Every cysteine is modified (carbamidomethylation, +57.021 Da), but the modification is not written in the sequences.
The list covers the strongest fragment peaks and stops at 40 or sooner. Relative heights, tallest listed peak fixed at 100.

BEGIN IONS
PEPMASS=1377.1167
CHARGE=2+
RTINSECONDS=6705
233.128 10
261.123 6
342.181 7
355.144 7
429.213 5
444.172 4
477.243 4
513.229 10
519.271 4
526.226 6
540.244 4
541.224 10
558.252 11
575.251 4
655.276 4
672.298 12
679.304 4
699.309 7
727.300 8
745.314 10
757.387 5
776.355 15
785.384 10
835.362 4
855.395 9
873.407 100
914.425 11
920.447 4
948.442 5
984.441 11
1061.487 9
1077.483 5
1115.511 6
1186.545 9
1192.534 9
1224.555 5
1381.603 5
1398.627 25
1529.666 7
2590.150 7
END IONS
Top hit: YPPFSENIEFMPDANQPPCWWK
Assignment confidence: 99%
Could also be: -
Modifications: only the fixed ones | Intensity explained: 76% | Backbone bonds with an ion: 13 of 21 | Protein match: Uncharacterized protein (g.7418, A0A1B6GGH0) | Residues: 91-112 | Precursor neutral mass: 2752.219 Da | Order taken from the database: P3-N7, P12-D13, N15-Q16, W20-K22
Peak identities: 873.407 [y6+], 1398.627 [y11+], 776.355 [y5+], 672.298 [internal PPFSEN], 984.441 [y7-NH3+], 558.252 [internal PPFSE], 541.224 [internal PPCW], 233.128 [a2+], 1186.545 [y9+], 727.300 [internal PPCWW], 342.181 [internal PPF], 2590.150 [y21+], 355.144 [internal PPC], 1529.666 [y12+], 261.123 [b2+], 1115.511 [y8+], 526.226 [internal PDANQ], 429.213 [internal PPFS], 948.442 [b8+], 1077.483 [b9+], 1224.555 [b10+], 1381.603 [y11-NH3+], 835.362 [b7+], 679.304 [y4+], 920.447 [a8+], 519.271 [y3+], 444.172 [internal PCW]

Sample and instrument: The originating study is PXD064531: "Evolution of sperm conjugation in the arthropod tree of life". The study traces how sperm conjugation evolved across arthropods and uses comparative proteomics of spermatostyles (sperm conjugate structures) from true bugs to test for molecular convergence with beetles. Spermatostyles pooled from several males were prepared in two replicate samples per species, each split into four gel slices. Sample conditions: organism: Cuerna striata; material: spermatostyles (pooled from several males); extract: SDS-PAGE gel slice, in-gel tryptic digest; fraction: gel slice 4. Digestion enzyme: trypsin. What were the spectra measured on? Orbitrap Fusion Lumos.